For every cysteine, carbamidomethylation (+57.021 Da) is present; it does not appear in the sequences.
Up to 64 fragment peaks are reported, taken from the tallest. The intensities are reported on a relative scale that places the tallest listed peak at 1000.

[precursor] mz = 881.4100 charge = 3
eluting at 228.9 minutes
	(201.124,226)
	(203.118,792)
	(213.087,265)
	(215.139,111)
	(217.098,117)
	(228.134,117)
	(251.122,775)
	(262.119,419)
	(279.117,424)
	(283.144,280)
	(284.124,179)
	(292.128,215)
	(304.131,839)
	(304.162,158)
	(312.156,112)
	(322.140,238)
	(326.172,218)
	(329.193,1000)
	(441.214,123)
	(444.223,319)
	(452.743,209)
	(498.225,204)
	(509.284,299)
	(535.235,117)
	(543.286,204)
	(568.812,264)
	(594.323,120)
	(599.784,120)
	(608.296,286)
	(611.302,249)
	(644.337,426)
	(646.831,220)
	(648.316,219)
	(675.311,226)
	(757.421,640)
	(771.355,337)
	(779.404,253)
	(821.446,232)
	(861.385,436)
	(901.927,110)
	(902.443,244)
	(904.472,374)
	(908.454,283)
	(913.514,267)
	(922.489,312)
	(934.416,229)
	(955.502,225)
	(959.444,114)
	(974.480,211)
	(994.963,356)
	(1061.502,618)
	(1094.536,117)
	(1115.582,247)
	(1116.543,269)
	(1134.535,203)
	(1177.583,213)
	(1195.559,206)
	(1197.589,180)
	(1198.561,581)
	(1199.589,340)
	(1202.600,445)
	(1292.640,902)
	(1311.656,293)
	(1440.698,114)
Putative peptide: FMFNIADGGFTELHSLWQNEER selected as M+1
Match probability: 80%
Could also be: FMFN[Deamidated]IADGGFTELHSLWQNEER (10%)
Protein's organism: Homo sapiens
Fragment assignments (first sequence): y2 (304.162), y5 (675.311), y6 (861.385), y7 (974.480), y8 (1061.502), y9 (1198.561), y9^2+ (599.784), y10 (1311.656), y11 (1440.698), y15^2+ (901.927), y16^2+ (959.444), y17^2+ (994.963), b2 (279.117), a2 (251.122), int(GGF) (262.119)

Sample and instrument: The specimen is from Homo sapiens. Conditions of this sample: material: colon mucosa biopsy (sigmoid); clinical group: healthy control; method: nanoLC C18, Q Exactive Plus, positive DDA, label-free. The digesting enzyme was trypsin. Fragmentation method: HCD.